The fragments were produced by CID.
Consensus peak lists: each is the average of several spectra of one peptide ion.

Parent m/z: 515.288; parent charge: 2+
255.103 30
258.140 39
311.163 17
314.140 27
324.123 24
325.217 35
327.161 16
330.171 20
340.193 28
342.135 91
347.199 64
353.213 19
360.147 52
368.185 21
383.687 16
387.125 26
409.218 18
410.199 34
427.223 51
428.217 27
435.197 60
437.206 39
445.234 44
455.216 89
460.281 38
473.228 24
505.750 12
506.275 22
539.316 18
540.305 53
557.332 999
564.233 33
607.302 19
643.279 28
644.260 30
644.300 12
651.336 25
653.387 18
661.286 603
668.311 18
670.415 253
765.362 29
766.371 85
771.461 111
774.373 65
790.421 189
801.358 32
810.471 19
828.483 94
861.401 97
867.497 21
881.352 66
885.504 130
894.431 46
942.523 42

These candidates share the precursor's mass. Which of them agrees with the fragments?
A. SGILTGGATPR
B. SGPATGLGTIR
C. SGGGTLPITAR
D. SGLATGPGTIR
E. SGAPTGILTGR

C: SGGGTLPITAR. The b and y ion matches total 4 for A, 2 for B, 10 for C, 3 for D and 2 for E.

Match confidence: confident
Fragment assignments: 330.171: y3-NH3 | 342.135: b5-H2O | 347.199: y3 | 360.147: b5 | 445.234: a6 | 455.216: b6-H2O | 460.281: y4 | 473.228: b6 | 506.275: parent-H2O^2 | 540.305: y5-NH3 | 557.332: y5 | 653.387: y6-NH3 | 670.415: y6 | 771.461: y7 | 810.471: y8-H2O | 828.483: y8 | 867.497: y9-H2O | 885.504: y9 | 942.523: y10